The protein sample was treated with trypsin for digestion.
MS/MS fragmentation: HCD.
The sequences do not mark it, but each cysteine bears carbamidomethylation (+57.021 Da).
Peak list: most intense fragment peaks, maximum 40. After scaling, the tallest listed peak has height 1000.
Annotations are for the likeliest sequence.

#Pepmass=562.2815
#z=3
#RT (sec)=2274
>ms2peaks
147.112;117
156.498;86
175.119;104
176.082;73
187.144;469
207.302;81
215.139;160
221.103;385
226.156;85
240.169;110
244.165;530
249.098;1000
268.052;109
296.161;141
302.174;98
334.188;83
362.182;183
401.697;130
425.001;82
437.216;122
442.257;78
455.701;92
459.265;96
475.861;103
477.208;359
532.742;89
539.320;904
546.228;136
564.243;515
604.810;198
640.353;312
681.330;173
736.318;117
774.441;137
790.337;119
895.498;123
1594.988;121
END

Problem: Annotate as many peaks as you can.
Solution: y1 147.112; y2 244.165; y5 539.320; y8 895.498; y11 2+ 604.810; b2 249.098; b3 362.182; b4 477.208; b5 564.243; b7 790.337; y2-H2O 226.156; b5-H2O 546.228; a2 221.103; a3 334.188; int PPT 296.161

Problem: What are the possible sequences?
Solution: [-17.0265]-QHLDSPENNKPPTPK (confidence 0.99)

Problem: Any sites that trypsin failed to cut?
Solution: Zero.

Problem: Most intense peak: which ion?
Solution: m/z 249.098 is assigned as b2, that is, the first 2 residues (QH), charge 1+.

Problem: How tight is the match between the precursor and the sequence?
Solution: The expected m/z is 562.2812, making the error +0.6 ppm.

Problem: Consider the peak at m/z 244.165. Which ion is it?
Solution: That's y2 at m/z 244.165, in other words the last 2 residues (PK), charge 1+.